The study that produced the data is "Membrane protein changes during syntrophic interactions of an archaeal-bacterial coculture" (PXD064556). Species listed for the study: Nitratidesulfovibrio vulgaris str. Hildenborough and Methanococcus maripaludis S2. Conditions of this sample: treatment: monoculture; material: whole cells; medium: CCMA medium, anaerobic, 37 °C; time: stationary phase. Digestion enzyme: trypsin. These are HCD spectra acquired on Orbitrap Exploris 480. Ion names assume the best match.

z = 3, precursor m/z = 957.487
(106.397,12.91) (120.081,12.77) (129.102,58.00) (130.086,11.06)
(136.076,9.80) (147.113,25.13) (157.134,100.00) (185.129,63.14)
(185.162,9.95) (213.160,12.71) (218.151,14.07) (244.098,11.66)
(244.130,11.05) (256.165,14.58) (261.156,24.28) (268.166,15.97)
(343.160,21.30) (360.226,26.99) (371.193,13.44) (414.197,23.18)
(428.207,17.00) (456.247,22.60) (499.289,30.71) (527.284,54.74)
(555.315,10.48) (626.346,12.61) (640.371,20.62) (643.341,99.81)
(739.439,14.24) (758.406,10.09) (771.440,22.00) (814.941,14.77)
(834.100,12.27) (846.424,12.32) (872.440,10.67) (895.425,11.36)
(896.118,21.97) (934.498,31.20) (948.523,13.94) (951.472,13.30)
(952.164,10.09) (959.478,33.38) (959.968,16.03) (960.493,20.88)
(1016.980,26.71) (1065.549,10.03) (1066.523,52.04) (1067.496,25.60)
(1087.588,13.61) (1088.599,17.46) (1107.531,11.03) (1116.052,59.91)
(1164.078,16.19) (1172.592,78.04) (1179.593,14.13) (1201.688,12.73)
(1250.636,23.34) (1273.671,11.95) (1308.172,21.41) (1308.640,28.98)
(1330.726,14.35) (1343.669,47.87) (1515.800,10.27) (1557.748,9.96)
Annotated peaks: Imm-F = 120.081 | y1-H2O = 129.102 | y1-NH3 = 130.086 | Imm-Y = 136.076 | y1 = 147.113 | a2 = 157.134 | b2 = 185.129 | internal VI = 213.160 | y2-NH3 = 244.130 | b3 = 256.165 | y2 = 261.156 | internal ADGV = 343.160 | y3 = 360.226 | b4 = 371.193 | b5 = 428.207 | a6 = 499.289 | b6 = 527.284 | b7 = 640.371 | y6 = 643.341 | b8 = 739.439 | y7 = 771.440 | y24(3+) = 872.440 | y16(2+) = 895.425 | y25(3+) = 896.118 | y8 = 934.498 | prec-H2O(3+) = 951.472 | y17(2+) = 959.478 | b19-H2O(2+) = 959.968 | y18(2+) = 1016.980 | y9 = 1065.549 | y19(2+) = 1066.523 | y20-NH3(2+) = 1107.531 | y20(2+) = 1116.052 | y21-NH3(2+) = 1164.078 | y21(2+) = 1172.592 | y10 = 1179.593 | y23(2+) = 1250.636 | y11-H2O = 1308.640 | y25(2+) = 1343.669 | y14 = 1557.748
Candidate: AIADGVIVVDKTMSSGFNMYKPADVNK, probability 0.99
Mods: none; Elemental formula: C126H204N32O40S2; Calculated monoisotopic mass: 2869.4354 Da; Cleavages seen: 19 of 26; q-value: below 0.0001